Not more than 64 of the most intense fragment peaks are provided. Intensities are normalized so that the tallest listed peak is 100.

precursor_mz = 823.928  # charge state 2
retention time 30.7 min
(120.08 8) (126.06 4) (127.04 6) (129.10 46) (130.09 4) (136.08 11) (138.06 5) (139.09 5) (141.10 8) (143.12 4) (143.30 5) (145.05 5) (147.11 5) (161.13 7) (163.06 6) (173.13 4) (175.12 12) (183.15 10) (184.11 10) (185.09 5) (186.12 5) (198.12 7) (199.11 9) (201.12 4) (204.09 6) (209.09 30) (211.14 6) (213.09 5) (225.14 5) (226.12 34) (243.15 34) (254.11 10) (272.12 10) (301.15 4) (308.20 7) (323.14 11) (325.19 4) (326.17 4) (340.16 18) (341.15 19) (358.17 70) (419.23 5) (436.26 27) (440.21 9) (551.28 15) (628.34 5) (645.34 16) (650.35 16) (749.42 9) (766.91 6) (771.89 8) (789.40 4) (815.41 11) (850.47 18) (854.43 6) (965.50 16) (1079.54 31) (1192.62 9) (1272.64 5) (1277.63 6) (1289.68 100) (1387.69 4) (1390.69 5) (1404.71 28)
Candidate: unidentified

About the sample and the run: Protein cleavage by trypsin. MS used: Q Exactive HF.